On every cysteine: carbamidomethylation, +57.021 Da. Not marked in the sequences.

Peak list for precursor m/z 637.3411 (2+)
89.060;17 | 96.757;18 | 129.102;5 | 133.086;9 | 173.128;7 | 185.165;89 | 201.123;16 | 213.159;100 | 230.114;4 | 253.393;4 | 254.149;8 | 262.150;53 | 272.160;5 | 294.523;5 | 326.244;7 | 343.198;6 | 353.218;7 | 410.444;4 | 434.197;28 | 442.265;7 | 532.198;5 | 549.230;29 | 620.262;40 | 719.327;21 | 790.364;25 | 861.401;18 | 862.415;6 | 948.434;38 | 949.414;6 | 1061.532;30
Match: IVLSAAVAN[Deamidated]GDSR (confidence 0.99)
Modifications: deamidation on N9; Chemical formula: C53H92N16O20; Bonds covered: 9 of 12; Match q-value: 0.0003; Protein match: ERAP1-like C-terminal domain-containing protein (TRIADDRAFT_55462, B3RUY9); Location: 116-128; Precursor neutral mass: 1272.668 Da; Order not shown by the fragments: I1-V2, G10-D11, S12-R13
Peak assignments: 262.150 -> y2, 434.197 -> y4, 549.230 -> y5, 620.262 -> y6, 719.327 -> y7, 790.364 -> y8, 861.401 -> y9, 948.434 -> y10, 1061.532 -> y11, 213.159 -> b2, 326.244 -> b3, 532.198 -> y5-NH3, 185.165 -> a2, 173.128 -> LS-CO internal, 201.123 -> LS internal, 230.114 -> SAA internal, 254.149 -> LSA-H2O internal, 272.160 -> LSA internal, 343.198 -> LSAA internal

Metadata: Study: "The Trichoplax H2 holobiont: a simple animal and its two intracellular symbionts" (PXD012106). The sample derives from Trichoplax sp. H2. Experimental condition: material: whole animals. The protein sample was treated with trypsin for digestion. Recorded with HCD fragmentation (instrument: Q Exactive).